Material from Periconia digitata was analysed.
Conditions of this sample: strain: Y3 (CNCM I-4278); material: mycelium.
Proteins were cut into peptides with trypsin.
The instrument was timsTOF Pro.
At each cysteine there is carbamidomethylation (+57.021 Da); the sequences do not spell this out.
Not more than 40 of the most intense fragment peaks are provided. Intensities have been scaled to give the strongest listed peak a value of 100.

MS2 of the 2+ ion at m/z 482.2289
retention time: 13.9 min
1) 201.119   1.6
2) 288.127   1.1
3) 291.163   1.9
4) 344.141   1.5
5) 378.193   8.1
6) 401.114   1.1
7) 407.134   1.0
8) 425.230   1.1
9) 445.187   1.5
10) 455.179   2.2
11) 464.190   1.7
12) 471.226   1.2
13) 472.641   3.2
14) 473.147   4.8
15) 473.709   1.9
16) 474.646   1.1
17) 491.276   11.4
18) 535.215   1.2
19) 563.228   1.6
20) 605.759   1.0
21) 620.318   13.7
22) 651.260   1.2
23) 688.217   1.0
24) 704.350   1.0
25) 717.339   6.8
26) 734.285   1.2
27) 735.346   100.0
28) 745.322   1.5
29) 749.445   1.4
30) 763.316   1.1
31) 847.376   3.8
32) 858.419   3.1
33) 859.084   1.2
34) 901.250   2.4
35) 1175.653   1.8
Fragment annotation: 735.346 is y_7 | 620.318 is y_6 | 491.276 is y_5 | 378.193 is y_4 | 717.339 is y_7-H2O | 291.163 is y_3 | 201.119 is a_2 | 344.141 is b_3 | 445.187 is internal DEIS
Peptide matches:
#1 DIDEISGSK [99%]
Modifications: none
Formula: C39H66N10O18
Theoretical neutral mass: 962.4557 Da
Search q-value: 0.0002
From protein: Thioredoxin domain-containing protein (PDIGIT_LOCUS8999, A0A9W4UGS5)
Residues: 85-93
Protein's organism: Periconia digitata
Observed mass: 962.443 Da
Residues the ladder does not order: D1-I2, G7-K9